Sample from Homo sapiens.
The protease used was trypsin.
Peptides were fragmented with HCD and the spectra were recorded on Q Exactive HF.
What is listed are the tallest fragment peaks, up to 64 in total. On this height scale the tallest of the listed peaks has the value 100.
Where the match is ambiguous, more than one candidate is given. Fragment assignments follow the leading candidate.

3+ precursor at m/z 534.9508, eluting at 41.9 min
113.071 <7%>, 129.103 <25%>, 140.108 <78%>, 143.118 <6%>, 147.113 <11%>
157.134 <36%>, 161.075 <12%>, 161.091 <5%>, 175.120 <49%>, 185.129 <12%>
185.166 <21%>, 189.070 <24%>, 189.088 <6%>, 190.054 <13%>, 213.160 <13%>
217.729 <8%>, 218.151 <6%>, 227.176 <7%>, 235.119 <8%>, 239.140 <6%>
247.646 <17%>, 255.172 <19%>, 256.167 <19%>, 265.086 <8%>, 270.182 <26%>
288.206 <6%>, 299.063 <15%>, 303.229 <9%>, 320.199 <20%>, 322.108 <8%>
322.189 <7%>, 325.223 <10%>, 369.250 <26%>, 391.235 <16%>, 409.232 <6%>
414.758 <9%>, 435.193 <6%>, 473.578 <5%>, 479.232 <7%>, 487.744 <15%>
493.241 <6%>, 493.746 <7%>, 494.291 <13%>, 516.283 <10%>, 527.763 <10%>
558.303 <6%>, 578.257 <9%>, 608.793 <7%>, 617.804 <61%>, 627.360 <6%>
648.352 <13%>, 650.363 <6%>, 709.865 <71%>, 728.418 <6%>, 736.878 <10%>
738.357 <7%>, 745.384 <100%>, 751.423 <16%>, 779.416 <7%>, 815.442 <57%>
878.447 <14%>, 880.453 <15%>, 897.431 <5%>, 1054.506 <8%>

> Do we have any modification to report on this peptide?
The answer is yes: propionylation on K3.

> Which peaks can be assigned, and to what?
157.134 a2+, 175.120 y1+, 185.129 b2+, 235.119 PH internal, 247.646 y3++, 256.167 AK[Propionyl] internal, 369.250 b3+, 473.578 y10+++, 479.232 y7-NH3++, 487.744 y7++, 516.283 AK[Propionyl]YP internal, 527.763 y8-NH3++, 578.257 PHVED internal, 608.793 y9-H2O++, 617.804 y9++, 709.865 y10++, 736.878 y11-NH3++, 738.357 y5+, 745.384 y11++, 1054.506 y8-NH3+

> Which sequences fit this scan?
* IAK[Propionyl]YPHVEDYRR (90%)